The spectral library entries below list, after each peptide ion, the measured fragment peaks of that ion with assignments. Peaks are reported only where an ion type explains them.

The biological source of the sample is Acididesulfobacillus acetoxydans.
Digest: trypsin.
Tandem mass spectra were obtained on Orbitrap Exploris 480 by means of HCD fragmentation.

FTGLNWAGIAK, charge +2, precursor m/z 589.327
120.081, 34 immonium F
129.103, 7 y1-H2O
147.114, 4 y1
218.151, 4 y2
221.129, 100 a2
231.115, 3 b2-H2O
249.125, 37 b2
288.136, 5 b3-H2O
388.258, 4 y4
459.294, 5 y5
759.420, 11 y7
1030.572, 6 y10
Reliability: confident, 99%

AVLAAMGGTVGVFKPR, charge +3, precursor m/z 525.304
120.081, 100 immonium F
143.119, 31 a2
171.114, 22 b2
175.119, 9 y1
272.173, 39 y2
509.298, 15 y10++
547.342, 8 y4
574.821, 12 y11++
610.338, 13 y12++
645.856, 9 y13++
703.429, 23 y6
1017.589, 18 y10
Reliability: confident, 99%

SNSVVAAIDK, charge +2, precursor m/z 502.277
129.103, 72 y1-H2O
130.087, 19 y1-NH3
147.114, 42 y1
202.084, 68 b2
242.151, 24 int. VAA
262.141, 35 y2
271.106, 33 b3-H2O
289.118, 22 b3
446.264, 30 y4
493.762, 17 precursor-NH3++
517.298, 65 y5
616.370, 100 y6
715.439, 34 y7
802.471, 58 y8
Reliability: confident, 99%

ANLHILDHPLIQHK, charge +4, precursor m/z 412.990
101.072, 25 immonium Q
110.072, 100 immonium H
129.103, 48 y1-H2O
130.087, 12 y1-NH3
147.114, 26 y1
284.174, 14 y2
368.232, 56 y6++
450.932, 20 y11+++
479.264, 19 int. HILD
525.323, 21 y4
607.360, 21 y10++
638.402, 15 y5
735.455, 25 y6
Reliability: confident, 99%